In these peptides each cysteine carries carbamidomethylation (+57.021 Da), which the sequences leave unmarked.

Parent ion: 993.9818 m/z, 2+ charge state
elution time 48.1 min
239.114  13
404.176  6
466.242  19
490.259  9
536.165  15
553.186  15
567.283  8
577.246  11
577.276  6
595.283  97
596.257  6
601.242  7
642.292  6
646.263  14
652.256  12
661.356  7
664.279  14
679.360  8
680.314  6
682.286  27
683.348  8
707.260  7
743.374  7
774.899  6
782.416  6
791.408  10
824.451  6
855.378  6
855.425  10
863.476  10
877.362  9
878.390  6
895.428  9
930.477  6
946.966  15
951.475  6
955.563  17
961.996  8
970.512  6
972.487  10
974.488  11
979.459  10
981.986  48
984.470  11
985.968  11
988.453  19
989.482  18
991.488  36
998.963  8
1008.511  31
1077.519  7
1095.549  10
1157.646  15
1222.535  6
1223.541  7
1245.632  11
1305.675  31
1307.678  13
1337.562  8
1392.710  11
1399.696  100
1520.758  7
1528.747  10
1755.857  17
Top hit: FMTSGASPLSPEVM[Oxidation]EFLK (highly likely, 90%)
Elemental formula: C89H139N19O28S2; Monoisotopic mass: 1985.9478 Da; Mass error: +0.6 ppm; Intensity explained: 22%; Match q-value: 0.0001; Precursor neutral mass: 1985.949 Da; Residues whose order the peaks leave open: F1-S4, G5-A6, P8-L9, P11-E12, M14-K18
Explained peaks:
239.114  13 ?
404.176  6 ?
466.242  19 ?
490.259  9 ?
536.165  15 ?
553.186  15 ?
567.283  8 ?
577.246  11 b6-18
577.276  6 ?
595.283  97 ?
596.257  6 ?
601.242  7 ?
642.292  6 ?
646.263  14 ?
652.256  12 ?
661.356  7 ?
664.279  14 b7-18
679.360  8 ?
680.314  6 ?
682.286  27 b7
683.348  8 y5
707.260  7 ?
743.374  7 ?
774.899  6 ?
782.416  6 y6
791.408  10 ?
824.451  6 ?
855.378  6 ?
855.425  10 ?
863.476  10 ?
877.362  9 ?
878.390  6 ?
895.428  9 ?
930.477  6 ?
946.966  15 ?
951.475  6 ?
955.563  17 ?
961.996  8 ?
970.512  6 ?
972.487  10 ?
974.488  11 ?
979.459  10 b10
981.986  48 ?
984.470  11 ?
985.968  11 ?
988.453  19 ?
989.482  18 ?
991.488  36 y8-17
998.963  8 ?
1008.511  31 y8
1077.519  7 y9-18
1095.549  10 y9
1157.646  15 ?
1222.535  6 ?
1223.541  7 ?
1245.632  11 ?
1305.675  31 y11
1307.678  13 ?
1337.562  8 ?
1392.710  11 y12
1399.696  100 ?
1520.758  7 y14
1528.747  10 ?
1755.857  17 ?

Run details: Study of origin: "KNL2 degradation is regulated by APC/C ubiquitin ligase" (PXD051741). The sample was prepared from Arabidopsis thaliana. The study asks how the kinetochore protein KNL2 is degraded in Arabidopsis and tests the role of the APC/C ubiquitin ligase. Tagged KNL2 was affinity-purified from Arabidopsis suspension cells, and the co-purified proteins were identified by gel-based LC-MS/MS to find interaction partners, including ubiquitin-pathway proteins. The sample: extract: IgG bead affinity purification, in-gel tryptic digest. The proteins had been digested by trypsin. The mass spectrometer was maXis.